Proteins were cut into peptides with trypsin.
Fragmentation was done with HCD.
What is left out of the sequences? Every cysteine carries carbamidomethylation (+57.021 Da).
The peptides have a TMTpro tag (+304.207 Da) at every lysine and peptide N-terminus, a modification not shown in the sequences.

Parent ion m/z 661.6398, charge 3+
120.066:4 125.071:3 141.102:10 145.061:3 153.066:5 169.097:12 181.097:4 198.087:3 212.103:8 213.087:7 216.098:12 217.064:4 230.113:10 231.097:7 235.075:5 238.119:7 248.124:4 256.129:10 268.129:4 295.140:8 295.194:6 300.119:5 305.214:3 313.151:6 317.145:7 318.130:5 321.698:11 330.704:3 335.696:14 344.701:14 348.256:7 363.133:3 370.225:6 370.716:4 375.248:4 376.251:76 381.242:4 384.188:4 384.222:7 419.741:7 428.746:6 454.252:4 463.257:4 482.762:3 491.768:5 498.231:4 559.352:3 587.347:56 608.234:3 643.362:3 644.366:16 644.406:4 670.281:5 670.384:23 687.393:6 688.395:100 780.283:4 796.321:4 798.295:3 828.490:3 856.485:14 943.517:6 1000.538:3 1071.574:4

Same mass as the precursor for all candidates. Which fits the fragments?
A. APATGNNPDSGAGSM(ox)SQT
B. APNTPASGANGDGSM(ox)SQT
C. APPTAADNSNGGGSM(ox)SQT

Answer: B

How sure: 99%
Fragment matches:
120.066	y1
248.124	y2
798.295	y8
376.251	b1
587.347	b3
688.395	b4
856.485	b6
943.517	b7
1000.538	b8
1071.574	b9
230.113	y2-H2O
231.097	y2-NH3
317.145	y3-H2O
318.130	y3-NH3
608.234	y6-H2O
780.283	y8-H2O
670.384	b4-H2O
348.256	a1
559.352	a3
828.490	a6
141.102	internal-PA-CO
145.061	internal-SG
169.097	internal-PA
198.087	internal-NT-H2O
212.103	internal-PN
216.098	internal-NT
217.064	internal-SM(ox)-H2O
235.075	internal-SM(ox)
238.119	internal-PAS-H2O
256.129	internal-PAS
295.140	internal-PNT-H2O
313.151	internal-PNT
363.133	internal-M(ox)SQ
384.188	internal-NTPA
498.231	internal-PASGAN
305.214	intact tag